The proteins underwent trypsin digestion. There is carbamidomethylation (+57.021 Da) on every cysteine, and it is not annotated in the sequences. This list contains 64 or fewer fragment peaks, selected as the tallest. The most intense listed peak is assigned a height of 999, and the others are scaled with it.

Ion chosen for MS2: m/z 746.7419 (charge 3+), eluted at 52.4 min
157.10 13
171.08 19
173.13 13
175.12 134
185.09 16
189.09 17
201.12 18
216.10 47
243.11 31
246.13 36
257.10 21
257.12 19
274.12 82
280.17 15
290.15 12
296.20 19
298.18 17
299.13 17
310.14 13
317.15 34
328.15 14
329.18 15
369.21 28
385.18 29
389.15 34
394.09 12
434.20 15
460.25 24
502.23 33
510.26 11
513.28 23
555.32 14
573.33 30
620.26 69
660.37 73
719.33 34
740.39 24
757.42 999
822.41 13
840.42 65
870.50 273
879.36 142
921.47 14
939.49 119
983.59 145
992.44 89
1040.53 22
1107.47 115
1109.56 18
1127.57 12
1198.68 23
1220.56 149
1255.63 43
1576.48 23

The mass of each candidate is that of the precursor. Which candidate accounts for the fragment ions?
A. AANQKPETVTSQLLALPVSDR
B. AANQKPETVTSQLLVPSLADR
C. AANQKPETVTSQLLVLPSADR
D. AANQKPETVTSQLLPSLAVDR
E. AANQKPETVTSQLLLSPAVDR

The answer is D, AANQKPETVTSQLLPSLAVDR. b and y ions matched to peaks: 14 for A, 14 for B, 14 for C, 17 for D and 15 for E.

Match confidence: 99%
Labelled peaks: internal PS-CO at 157.10, internal TS-H2O at 171.08, internal TV-CO at 173.13, y1 at 175.12, internal PS at 185.09, internal TS at 189.09, internal TV at 201.12, internal SQ at 216.10, internal NQ at 243.11, b3 at 257.12, internal LPS-H2O at 280.17, y2 at 290.15, internal LPS at 298.18, internal TSQ-H2O at 299.13, internal PET-H2O at 310.14, internal TSQ at 317.15, internal PET at 328.15, internal SQL at 329.18, internal PSLA at 369.21, b4 at 385.18, y4 at 460.25, b5 at 513.28, y5 at 573.33, y6 at 660.37, y7-NH3 at 740.39, y7 at 757.42, b8-H2O at 822.41, b8 at 840.42, y8 at 870.50, b9-H2O at 921.47, b9 at 939.49, y9 at 983.59, b10 at 1040.53, b11-H2O at 1109.56, b11 at 1127.57, y11 at 1198.68, b12 at 1255.63
Looks chimeric with: LCLDICVGESGDR, charge 2, m/z 747.34; its peaks: b2 at 274.12, y4 at 434.20, b4 at 502.23, y6 at 620.26, y7 at 719.33, y8 at 879.36, y9 at 992.44, y10 at 1107.47, y11 at 1220.56